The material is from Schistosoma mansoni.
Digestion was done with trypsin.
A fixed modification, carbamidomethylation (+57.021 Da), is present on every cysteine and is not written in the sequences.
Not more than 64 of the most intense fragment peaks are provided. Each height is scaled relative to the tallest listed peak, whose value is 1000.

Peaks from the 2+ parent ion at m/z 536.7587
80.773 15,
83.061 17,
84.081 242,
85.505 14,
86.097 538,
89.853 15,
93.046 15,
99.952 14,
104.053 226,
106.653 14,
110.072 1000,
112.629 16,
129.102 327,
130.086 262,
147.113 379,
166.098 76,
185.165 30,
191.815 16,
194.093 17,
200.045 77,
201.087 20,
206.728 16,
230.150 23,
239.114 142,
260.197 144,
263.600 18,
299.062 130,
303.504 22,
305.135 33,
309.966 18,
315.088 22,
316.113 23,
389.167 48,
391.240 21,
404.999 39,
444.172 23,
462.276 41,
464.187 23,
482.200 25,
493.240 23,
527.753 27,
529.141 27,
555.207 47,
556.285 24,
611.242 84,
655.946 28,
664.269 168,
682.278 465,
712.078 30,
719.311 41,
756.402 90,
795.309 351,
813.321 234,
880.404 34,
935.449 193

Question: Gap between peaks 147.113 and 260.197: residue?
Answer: Observed difference: 113.084. Matching residue: leucine or isoleucine (L/I). Residue mass: 113.084.

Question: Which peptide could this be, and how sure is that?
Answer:
1. HTQDEAMIK - 99%

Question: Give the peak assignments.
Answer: y1 147.113, y2 260.197, y3 391.240, y4 462.276, y8 935.449, b2 239.114, b4 482.200, b5 611.242, b6 682.278, b7 813.321, y1-H2O 129.102, y1-NH3 130.086, b4-H2O 464.187, b6-H2O 664.269, b7-H2O 795.309, parent-H2O++ 527.753, internal EA 201.087, internal DEA 316.113, internal QDEA 444.172, Imm-K-NH3 84.081, Imm-L/I 86.097, Imm-M 104.053, Imm-H 110.072

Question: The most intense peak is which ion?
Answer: m/z 110.072 is due to Imm-H, that is, the immonium ion of histidine.